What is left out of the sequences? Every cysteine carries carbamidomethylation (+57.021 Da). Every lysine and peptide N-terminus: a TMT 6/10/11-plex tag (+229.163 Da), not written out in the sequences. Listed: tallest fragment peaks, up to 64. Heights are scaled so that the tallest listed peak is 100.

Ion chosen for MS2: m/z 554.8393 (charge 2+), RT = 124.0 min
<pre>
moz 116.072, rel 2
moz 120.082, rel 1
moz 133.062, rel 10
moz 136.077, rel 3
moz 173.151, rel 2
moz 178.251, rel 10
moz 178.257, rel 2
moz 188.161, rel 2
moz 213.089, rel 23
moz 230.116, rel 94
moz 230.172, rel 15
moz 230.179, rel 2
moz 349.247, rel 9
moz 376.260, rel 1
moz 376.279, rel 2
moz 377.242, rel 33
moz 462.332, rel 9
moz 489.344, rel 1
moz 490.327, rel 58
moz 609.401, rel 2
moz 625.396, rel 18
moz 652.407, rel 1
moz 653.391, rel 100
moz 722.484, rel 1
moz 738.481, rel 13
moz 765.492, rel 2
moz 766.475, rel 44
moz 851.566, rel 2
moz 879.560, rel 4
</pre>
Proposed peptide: FLYLIPN (99%)
Chemical formula: C53[13C]4H86N9[15N]O12
Monoisotopic mass: 1107.6531 Da
Precursor mass error: +9.8 ppm
Bonds covered: 6 of 6
Source protein: Putative transcriptional regulator, GntR family (Dhaf_3288, B8G2F6)
Position in protein: 163-169
Specificity: one end was not made by the enzyme
Residues the ladder does not order: none
Annotated peaks: 133.06 is y1+ | 230.12 is y2+ | 377.24 is b1+ | 490.33 is b2+ | 653.39 is b3+ | 766.48 is b4+ | 879.56 is b5+ | 213.09 is y2-NH3+ | 349.25 is a1+ | 462.33 is a2+ | 625.40 is a3+ | 738.48 is a4+ | 851.57 is a5+ | 120.08 is imm(F) | 136.08 is imm(Y) | 230.17 is tag ion

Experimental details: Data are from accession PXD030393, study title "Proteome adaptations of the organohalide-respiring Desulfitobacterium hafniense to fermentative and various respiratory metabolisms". In terms of species, the sample is from Desulfitobacterium hafniense DCB-2. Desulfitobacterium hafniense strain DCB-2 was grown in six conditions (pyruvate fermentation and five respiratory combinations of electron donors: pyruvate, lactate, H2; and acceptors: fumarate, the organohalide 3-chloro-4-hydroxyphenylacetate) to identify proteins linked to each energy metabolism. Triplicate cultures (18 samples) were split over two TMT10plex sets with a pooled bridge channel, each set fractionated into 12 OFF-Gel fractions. Experimental condition: strain: DCB-2; material: cells; extract: OFF-Gel peptide fraction; fraction: 07. Protease: trypsin. Which instrument and fragmentation? Orbitrap Fusion Lumos and HCD.